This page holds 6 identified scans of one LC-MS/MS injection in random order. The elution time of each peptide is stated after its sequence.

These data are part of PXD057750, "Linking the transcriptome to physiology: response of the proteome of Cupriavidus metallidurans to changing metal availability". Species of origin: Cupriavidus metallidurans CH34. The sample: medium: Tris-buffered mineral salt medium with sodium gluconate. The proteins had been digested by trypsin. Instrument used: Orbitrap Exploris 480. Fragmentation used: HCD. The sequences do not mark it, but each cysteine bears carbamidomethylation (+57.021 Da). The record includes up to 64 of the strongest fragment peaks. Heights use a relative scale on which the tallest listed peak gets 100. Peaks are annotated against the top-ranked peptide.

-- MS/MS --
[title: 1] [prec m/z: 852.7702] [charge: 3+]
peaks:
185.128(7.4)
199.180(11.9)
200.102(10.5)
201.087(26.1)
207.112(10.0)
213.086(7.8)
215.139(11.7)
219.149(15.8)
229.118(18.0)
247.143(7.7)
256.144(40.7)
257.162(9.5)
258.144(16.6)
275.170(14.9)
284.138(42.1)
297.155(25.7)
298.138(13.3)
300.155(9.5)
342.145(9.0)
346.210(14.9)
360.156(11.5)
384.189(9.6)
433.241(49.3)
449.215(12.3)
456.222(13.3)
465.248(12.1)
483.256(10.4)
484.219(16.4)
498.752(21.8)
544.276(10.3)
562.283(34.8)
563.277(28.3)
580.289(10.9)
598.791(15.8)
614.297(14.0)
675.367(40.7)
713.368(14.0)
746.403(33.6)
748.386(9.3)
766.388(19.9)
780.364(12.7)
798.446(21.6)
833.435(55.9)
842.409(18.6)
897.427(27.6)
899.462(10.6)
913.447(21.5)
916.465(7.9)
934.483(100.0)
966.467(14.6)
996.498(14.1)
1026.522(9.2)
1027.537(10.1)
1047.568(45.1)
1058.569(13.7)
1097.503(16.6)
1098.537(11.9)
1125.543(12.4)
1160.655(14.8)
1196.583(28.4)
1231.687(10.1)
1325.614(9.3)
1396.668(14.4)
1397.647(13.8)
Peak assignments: internal-AL at 185.128 | internal-AQ at 200.102 | b_2 at 201.087 | internal-IT at 215.139 | internal-VE at 229.118 | internal-PW-CO at 256.144 | y_2-H2O at 257.162 | y_2-NH3 at 258.144 | y_2 at 275.170 | internal-PW at 284.138 | internal-PAQ at 297.155 | b_3 at 298.138 | internal-VEA at 300.155 | internal-MVE-H2O at 342.145 | y_3 at 346.210 | internal-MVE at 360.156 | internal-PAQS at 384.189 | y_4 at 433.241 | a_4 at 456.222 | internal-PAQSV at 483.256 | b_4 at 484.219 | y_5-H2O at 544.276 | y_5 at 562.283 | internal-PWPAQ at 580.289 | internal-PAQSVM at 614.297 | y_6 at 675.367 | y_7 at 746.403 | b_7 at 780.364 | y_8 at 833.435 | y_9-H2O at 916.465 | y_9 at 934.483 | b_9 at 966.467 | y_10 at 1047.568 | b_10 at 1097.503 | y_11 at 1160.655 | b_11 at 1196.583 | y_12 at 1231.687 | b_12 at 1325.614 | b_13 at 1396.668
Best candidate: AEPWPAQSVMVEALITSAIESAQK (99%)
tR = 173.2 min

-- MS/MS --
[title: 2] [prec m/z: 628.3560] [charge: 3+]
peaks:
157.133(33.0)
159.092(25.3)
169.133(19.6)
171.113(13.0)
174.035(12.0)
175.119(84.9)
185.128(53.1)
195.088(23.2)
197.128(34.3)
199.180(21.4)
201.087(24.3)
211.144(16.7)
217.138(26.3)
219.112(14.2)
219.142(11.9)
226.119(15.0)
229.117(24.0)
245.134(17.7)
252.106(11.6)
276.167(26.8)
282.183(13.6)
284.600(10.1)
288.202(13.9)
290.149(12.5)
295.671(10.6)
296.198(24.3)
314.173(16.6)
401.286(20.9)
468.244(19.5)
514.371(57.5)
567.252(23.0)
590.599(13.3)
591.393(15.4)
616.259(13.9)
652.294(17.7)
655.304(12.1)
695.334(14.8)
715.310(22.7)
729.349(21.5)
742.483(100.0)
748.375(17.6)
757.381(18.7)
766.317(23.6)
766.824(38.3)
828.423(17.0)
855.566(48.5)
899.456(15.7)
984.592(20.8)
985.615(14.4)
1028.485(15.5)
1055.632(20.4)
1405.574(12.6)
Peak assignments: a_2 at 157.133 | y_1 at 175.119 | b_2 at 185.128 | internal-AE at 201.087 | internal-EV at 229.117 | y_2 at 288.202 | b_3 at 314.173 | y_3 at 401.286 | y_4 at 514.371 | y_6 at 742.483 | b_8 at 757.381 | b_9 at 828.423 | y_7 at 855.566 | b_10 at 899.456 | y_8 at 984.592 | b_11 at 1028.485 | y_9 at 1055.632
Best candidate: LAEVGDTAAAEIIDIILR (99%)
tR = 173.2 min

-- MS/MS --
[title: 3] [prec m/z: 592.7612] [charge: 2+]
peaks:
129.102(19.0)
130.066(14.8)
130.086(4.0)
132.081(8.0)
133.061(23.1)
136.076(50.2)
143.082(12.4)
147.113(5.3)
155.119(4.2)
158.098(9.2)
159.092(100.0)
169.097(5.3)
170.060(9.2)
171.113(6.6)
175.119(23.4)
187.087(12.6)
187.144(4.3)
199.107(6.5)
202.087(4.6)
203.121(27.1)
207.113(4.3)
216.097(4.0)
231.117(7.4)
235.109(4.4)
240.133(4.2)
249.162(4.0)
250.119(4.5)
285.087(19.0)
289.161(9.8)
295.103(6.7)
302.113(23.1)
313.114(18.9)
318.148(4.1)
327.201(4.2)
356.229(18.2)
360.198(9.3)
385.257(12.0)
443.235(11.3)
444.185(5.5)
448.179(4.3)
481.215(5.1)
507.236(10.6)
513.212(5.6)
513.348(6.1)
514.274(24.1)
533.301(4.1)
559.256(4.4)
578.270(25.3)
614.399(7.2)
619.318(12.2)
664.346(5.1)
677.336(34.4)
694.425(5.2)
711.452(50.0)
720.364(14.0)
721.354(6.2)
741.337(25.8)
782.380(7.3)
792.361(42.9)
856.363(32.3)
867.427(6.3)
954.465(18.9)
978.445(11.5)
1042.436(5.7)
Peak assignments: Imm-Y at 136.076 | b_2 at 143.082 | Imm-W at 159.092 | y_1 at 175.119 | y_3 at 289.161 | y_4 at 360.198 | y_5-CH4SO at 443.235 | b_4 at 444.185 | y_5 at 507.236 | y_9-NH3++ at 513.212 | y_6-CH4SO at 514.274 | y_6 at 578.270 | y_7-CH4SO at 677.336 | y_7 at 741.337 | y_8-CH4SO at 792.361 | y_8 at 856.363 | y_9-CH4SO at 978.445 | y_9 at 1042.436
Best candidate: AAWDYAM[Oxidation]AGGR (99%)
tR = 44.5 min

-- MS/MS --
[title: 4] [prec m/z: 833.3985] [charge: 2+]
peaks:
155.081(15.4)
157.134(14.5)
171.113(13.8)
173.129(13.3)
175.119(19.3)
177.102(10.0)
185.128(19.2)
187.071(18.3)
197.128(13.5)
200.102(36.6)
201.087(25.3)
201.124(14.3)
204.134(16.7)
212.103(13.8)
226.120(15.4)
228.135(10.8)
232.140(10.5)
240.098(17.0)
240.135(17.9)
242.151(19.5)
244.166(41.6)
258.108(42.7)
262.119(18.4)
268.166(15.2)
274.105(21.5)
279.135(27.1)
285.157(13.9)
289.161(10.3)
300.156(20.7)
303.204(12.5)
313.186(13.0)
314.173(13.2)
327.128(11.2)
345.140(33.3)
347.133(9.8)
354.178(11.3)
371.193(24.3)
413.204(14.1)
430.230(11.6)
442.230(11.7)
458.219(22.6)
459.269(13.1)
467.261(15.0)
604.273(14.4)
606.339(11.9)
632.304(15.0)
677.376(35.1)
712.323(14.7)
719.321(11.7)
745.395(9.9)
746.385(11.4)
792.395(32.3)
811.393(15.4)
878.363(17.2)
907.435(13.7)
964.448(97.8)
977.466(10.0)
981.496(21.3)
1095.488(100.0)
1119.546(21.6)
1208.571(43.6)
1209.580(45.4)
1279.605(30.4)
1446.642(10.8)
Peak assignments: a_2 at 173.129 | y_1 at 175.119 | b_2 at 201.124 | internal-GEA-H2O at 240.098 | b_3-H2O at 240.135 | internal-GEA at 258.108 | internal-SGE at 274.105 | internal-GIN at 285.157 | y_2 at 289.161 | internal-EAL at 314.173 | internal-SGEA at 345.140 | internal-GEAL at 371.193 | a_5 at 430.230 | b_5 at 458.219 | y_4 at 459.269 | y_5 at 606.339 | y_6 at 677.376 | y_7 at 792.395 | y_8 at 907.435 | y_9 at 964.448 | y_10 at 1095.488 | y_11 at 1208.571 | y_11 isotope at 1209.580 | y_12 at 1279.605
Best candidate: LSGEALMGDDAFGINR (99%)
tR = 95.1 min

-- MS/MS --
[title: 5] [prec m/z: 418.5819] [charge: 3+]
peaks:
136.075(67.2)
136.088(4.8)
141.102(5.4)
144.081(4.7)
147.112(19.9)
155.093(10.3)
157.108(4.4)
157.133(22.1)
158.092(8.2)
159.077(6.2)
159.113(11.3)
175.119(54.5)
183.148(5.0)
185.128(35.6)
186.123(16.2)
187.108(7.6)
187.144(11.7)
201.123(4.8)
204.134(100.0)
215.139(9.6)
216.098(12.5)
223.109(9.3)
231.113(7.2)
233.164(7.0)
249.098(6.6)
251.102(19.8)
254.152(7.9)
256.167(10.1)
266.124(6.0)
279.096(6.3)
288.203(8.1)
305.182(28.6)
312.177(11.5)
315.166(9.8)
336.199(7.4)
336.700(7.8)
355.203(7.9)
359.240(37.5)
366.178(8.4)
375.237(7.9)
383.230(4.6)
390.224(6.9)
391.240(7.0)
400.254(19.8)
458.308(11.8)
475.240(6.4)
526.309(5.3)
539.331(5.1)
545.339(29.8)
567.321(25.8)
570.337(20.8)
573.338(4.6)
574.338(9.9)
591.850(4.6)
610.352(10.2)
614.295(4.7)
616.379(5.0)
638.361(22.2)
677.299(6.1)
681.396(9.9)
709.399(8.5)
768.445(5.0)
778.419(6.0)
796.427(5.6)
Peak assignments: y_1-H2O at 157.108 | a_2 at 157.133 | y_1-NH3 at 158.092 | y_1 at 175.119 | b_2 at 185.128 | y_2 at 288.203 | b_7++ at 355.203 | y_3 at 359.240 | y_4 at 458.308 | a_5 at 539.331 | y_5 at 545.339 | b_5 at 567.321 | y_11++ at 591.850 | y_6 at 616.379 | b_6 at 638.361 | b_7 at 709.399 | b_8-H2O at 778.419 | b_8 at 796.427
Best candidate: ALRPEAASVAIR (99%)
tR = 43.6 min

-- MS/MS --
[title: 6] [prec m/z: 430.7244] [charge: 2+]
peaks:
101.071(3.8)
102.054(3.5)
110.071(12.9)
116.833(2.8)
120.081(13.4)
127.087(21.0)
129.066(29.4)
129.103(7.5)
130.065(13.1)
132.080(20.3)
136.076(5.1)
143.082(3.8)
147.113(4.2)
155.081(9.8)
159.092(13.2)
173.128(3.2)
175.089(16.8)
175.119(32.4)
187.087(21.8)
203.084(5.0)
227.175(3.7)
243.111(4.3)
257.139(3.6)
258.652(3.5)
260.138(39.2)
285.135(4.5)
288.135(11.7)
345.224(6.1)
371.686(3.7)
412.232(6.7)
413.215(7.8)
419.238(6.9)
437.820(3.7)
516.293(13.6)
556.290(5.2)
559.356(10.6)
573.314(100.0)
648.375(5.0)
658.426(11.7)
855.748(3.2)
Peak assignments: Imm-F at 120.081 | internal-GP-CO at 127.087 | internal-GP at 155.081 | Imm-W at 159.092 | y_1 at 175.119 | y_4++ at 258.652 | a_2 at 260.138 | b_2 at 288.135 | y_6-NH3++ at 371.686 | y_3 at 419.238 | y_4 at 516.293 | y_5-NH3 at 556.290 | y_5 at 573.314
Best candidate: TWGPPFR (90%)
tR = 66.4 min